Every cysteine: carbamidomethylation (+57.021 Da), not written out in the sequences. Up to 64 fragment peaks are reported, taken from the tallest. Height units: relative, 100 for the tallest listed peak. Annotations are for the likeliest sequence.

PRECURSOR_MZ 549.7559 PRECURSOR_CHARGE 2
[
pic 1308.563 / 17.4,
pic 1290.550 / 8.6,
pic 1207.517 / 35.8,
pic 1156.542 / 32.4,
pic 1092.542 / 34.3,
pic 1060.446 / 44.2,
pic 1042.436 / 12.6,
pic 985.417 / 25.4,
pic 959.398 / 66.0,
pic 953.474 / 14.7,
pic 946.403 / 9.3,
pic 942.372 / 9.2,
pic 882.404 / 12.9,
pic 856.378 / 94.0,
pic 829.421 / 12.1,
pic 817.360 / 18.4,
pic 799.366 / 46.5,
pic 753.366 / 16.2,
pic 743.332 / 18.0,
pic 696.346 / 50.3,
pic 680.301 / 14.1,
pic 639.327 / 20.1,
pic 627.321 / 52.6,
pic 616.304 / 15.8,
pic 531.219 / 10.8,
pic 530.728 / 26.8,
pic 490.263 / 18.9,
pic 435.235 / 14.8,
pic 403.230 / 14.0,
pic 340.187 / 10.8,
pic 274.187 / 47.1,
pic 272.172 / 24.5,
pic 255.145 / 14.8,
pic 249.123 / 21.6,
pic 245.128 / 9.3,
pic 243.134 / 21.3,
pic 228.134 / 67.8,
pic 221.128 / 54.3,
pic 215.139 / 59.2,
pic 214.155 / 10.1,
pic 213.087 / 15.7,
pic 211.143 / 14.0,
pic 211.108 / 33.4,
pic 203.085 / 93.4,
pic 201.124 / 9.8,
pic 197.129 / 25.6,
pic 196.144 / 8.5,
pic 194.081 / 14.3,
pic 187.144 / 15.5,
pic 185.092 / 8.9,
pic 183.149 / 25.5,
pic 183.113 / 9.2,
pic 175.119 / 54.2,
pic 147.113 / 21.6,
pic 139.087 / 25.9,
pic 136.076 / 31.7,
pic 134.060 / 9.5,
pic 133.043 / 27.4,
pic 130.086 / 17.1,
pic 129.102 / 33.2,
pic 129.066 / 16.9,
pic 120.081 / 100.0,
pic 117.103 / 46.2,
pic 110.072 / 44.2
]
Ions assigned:
| m/z | ion |
|---|---|
| 175.12 | y1 |
| 272.17 | y2 |
| 435.24 | y3 |
| 639.33 | y5 |
| 696.35 | y6 |
| 856.38 | y7 |
| 985.42 | y8 |
| 243.13 | b2 |
| 255.15 | y2-NH3 |
| 215.14 | a2 |
| 120.08 | immonium F |
| 133.04 | immonium C(cam) |
| 136.08 | immonium Y |
Interpretation: IECGGFYPR
Estimated confidence: high, 99%
Other contenders: none
Calculated monoisotopic mass: 1097.4964 Da
Precursor error: +0.8 ppm
Explained intensity: 30%
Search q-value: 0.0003

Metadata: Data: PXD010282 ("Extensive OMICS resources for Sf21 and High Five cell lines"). The study covers Spodoptera frugiperda and Trichoplusia ni. Sample details: strain: Sf21; material: cells; extract: tryptic peptides, high pH reversed-phase prefractionated; method: MaxQuant Andromeda peak list, HCD FTMS. The protease here was trypsin. Processing: isotope clusters collapsed and converted to charge 1; other peaks left as measured.